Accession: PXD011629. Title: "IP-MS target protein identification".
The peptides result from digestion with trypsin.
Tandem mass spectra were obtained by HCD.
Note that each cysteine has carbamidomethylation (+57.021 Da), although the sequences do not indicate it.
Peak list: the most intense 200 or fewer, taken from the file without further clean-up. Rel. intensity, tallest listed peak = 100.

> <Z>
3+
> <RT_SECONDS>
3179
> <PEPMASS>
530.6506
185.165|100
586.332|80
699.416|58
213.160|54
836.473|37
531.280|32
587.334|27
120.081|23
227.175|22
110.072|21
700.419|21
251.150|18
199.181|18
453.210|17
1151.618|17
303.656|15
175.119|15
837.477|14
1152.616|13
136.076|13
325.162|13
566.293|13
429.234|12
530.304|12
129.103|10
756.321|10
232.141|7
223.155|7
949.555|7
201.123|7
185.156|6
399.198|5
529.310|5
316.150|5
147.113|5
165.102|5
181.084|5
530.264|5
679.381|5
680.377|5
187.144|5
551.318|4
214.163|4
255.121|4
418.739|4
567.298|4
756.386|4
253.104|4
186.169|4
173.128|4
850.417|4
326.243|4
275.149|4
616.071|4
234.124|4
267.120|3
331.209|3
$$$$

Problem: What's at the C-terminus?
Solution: Residue: arginine (R).

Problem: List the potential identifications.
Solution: IVLLSDIHLGPTVGR
ID confidence: very strong
Lower-ranked matches: none close

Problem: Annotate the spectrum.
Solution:
175.119 → y1
232.141 → y2
331.209 → y3
586.332 → y6
699.416 → y7
836.473 → y8
418.739 → y8^2
949.555 → y9
1151.618 → y11
213.160 → b2
326.243 → b3
185.165 → a2
173.128 → internal LS-CO
199.181 → internal LL-CO
201.123 → internal LS
223.155 → internal IH-CO
227.175 → internal LL
251.150 → internal IH
316.150 → internal LSD
429.234 → internal LLSD
453.210 → internal SDIH
110.072 → immonium H
186.169 → a2 iso1
214.163 → b2 iso1
587.334 → y6 iso1
700.419 → y7 iso1
837.477 → y8 iso1
1152.616 → y11 iso1

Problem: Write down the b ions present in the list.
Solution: b2 and b3.